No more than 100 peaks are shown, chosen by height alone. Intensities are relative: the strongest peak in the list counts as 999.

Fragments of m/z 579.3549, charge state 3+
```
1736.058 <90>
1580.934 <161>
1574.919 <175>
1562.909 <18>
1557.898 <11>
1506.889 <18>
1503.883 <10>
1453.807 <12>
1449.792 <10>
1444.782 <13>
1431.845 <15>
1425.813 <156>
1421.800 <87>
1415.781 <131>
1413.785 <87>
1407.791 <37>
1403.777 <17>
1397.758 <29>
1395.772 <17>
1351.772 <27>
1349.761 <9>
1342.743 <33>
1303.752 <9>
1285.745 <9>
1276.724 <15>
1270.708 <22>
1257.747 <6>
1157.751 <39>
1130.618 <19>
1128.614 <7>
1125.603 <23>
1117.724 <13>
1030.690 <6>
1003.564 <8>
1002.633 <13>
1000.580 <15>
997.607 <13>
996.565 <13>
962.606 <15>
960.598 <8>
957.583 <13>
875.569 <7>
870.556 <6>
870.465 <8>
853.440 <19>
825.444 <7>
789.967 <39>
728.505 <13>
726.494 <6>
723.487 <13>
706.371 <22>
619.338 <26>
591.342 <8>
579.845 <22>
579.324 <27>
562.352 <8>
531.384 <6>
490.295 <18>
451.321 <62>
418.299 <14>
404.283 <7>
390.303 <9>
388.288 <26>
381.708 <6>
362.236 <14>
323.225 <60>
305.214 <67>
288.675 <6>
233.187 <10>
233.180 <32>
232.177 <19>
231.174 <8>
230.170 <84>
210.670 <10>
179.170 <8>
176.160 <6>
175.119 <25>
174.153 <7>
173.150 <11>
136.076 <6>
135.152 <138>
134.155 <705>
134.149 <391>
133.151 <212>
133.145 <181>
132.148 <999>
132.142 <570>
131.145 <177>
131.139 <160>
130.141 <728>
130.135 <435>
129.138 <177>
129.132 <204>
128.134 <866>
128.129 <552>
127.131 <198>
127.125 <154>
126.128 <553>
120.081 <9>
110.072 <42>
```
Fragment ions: y1 451.321, y3 1030.690, y4 1117.724, b1 362.236, b2 490.295, b3 619.338, b4 706.371, b5 853.440, b6 1285.745, a3 591.342, a5 825.444, a6 1257.747, p 1736.058, immonium F 120.081, tag ion 305.214, reporter ion 126.128, reporter ion 127.125, reporter ion 127.131, reporter ion 128.129, reporter ion 128.134, reporter ion 129.132, reporter ion 129.138, reporter ion 130.135, reporter ion 130.141, reporter ion 131.139, reporter ion 131.145, reporter ion 132.142, reporter ion 132.148, reporter ion 133.145, reporter ion 133.151, reporter ion 134.149, reporter ion 134.155, reporter ion 135.152
Top candidate: [+304.2071]-GQESFK[+304.2071]K[+304.2071] (highly likely)
Modifications: a TMTpro tag on the N-terminus, a TMTpro tag on K6 and a TMTpro tag on K7
Monoisotopic mass: 1735.0450 Da
Explained intensity: 81%
Species: Homo sapiens
Residues whose order the peaks leave open: none

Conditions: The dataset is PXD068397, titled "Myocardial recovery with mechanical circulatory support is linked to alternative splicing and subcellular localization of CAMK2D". Origin (species): Homo sapiens. The sample was digested using trypsin. Instrument used: Q Exactive HF-X. The software merged each recognised isotope cluster into one peak at charge 1.